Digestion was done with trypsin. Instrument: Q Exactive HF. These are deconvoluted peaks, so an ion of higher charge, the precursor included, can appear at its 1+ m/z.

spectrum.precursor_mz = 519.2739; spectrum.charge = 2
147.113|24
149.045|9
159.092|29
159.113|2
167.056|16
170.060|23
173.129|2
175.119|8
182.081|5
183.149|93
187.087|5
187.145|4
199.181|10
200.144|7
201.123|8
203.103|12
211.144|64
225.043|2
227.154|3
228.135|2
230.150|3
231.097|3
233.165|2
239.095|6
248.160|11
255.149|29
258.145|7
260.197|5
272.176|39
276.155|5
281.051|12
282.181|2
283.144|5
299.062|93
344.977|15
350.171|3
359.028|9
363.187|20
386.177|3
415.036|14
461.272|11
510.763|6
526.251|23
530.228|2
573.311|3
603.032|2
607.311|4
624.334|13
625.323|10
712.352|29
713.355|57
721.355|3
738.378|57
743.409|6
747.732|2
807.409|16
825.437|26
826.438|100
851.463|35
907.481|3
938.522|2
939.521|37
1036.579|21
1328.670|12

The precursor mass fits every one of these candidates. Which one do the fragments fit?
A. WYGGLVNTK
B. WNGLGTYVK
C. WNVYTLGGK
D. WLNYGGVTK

Choice D, WLNYGGVTK. Matched fragment ions of the b and y series: 4 for A, 2 for B, 2 for C and 6 for D.

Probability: 99%
Fragment assignments:
147.113	y1
248.160	y2
461.272	y5
624.334	y6
738.378	y7
851.463	y8
230.150	y2-H2O
607.311	y6-NH3
721.355	y7-NH3
272.176	a2
510.763	p-NH3++
258.145	GVT internal
159.092	imm(W)